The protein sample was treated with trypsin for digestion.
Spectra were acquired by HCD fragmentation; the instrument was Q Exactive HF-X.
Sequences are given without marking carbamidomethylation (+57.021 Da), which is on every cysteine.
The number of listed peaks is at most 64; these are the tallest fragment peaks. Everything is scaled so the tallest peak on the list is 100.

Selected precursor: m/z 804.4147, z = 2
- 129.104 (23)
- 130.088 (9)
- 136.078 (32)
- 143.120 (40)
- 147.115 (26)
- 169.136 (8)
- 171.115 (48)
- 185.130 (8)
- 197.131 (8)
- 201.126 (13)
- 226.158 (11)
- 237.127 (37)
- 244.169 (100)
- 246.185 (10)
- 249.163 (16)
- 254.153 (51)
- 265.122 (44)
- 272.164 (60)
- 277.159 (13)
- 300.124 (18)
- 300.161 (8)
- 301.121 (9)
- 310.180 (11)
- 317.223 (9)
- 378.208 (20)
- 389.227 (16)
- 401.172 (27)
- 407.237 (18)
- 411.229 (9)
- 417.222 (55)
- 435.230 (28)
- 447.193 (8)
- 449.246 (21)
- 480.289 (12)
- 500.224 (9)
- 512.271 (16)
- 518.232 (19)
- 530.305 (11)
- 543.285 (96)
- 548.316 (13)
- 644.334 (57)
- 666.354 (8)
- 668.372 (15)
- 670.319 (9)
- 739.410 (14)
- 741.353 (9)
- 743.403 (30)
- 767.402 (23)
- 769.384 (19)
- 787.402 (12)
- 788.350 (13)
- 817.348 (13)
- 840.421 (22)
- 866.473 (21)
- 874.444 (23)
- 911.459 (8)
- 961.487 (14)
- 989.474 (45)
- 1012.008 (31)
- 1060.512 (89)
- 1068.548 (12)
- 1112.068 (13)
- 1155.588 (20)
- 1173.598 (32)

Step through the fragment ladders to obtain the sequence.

Precursor record: m/z 804.4147 | charge 2+ | neutral mass 1606.815 Da.

Reading the y ions from the C-terminus, with water plus a proton (19.018) as the start:
y1 147.115: +128.097 = K
y2 244.169: +97.054 = P
y? 543.285: +299.116 = a gap, left open
y? 644.334: +101.049 = T
y? 743.403: +99.069 = V
y? 874.444: +131.041 = M
y? 989.474: +115.030 = D
y? 1060.512: +71.038 = A
y? 1173.598: +113.086 = L/I
The gap from the last y ion to the whole peptide (MH+) is 434.22, which corresponds to a gap, left open

b ladder (N-terminus first), start = proton (1.007):
b2 171.115: +170.108 = a gap that may be A + V, or G + L/I (this step gives no order)
b3 272.164: +101.049 = T
b4 435.230: +163.066 = Y
b5 548.316: +113.086 = L/I

Combined: [gap 170.108]TYLADMVT[gap 299.116]PK. These steps give only the mass of each gap. Any L could be I.

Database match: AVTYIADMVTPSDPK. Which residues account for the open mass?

170.108 = AV (calculated 170.106)
299.116 = PSD (calculated 299.112)
The whole peptide comes to 1606.791 Da, against 1606.815 measured.

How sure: high, 99%
Ion assignments: y2 = 244.17, y5 = 543.29, y10 = 1060.51, b3 = 272.16, y6 = 644.33, b4-H2O = 417.22, b3-H2O = 254.15, b2 = 171.12, y9 = 989.47, TY internal = 265.12, a2 = 143.12, TY-CO internal = 237.13, Imm-Y = 136.08, y11 = 1173.60, y7 = 743.40, b4 = 435.23, TPSD internal = 401.17, y1 = 147.12, y8 = 874.44, y1-H2O = 129.10, TYIA internal = 449.25, y11-H2O = 1155.59, TYI internal = 378.21, PSD internal = 300.12, a4 = 407.24, YI-CO internal = 249.16, b5 = 548.32, VT internal = 201.13, YI internal = 277.16, y2-H2O = 226.16, b5-H2O = 530.31, y1-NH3 = 130.09, IA internal = 185.13, IAD internal = 300.16